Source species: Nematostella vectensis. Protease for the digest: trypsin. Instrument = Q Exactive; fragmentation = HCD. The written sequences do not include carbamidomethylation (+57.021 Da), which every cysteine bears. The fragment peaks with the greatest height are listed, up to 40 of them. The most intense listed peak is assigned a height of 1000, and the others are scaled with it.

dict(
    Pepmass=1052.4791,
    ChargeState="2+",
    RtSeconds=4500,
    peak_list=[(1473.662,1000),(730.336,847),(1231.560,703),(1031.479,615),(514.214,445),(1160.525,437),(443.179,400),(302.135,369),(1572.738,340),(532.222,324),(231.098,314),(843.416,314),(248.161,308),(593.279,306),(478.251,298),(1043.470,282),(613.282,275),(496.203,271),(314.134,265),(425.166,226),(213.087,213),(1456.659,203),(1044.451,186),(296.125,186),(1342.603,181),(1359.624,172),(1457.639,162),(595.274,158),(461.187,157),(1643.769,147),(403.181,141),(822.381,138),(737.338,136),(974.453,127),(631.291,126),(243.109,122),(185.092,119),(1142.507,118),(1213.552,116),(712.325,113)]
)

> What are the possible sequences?
ETTEAVNQAEGMIHDTETK [0.99]

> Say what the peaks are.
y2 (248.161); y4 (478.251); y5 (593.279); y6 (730.336); y7 (843.416); y8 (974.453); y9 (1031.479); y10 (1160.525); y11 (1231.560); y12 (1359.624); y13 (1473.662); y13^2 (737.338); y14 (1572.738); y15 (1643.769); y15^2 (822.381); b2 (231.098); b4 (461.187); b5 (532.222); b6 (631.291); y6-18 (712.325); y10-18 (1142.507); y11-18 (1213.552); y12-17 (1342.603); b2-18 (213.087); b3-18 (314.134); b4-18 (443.179); b5-18 (514.214); b6-18 (613.282); parent-18^2 (1043.470); int(NQ) (243.109); int(TEA) (302.135); int(TTEA) (403.181)

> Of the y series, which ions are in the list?
y2, y4, y5, y6, y7, y8, y9, y10, y11, y12, y13, y14 and y15.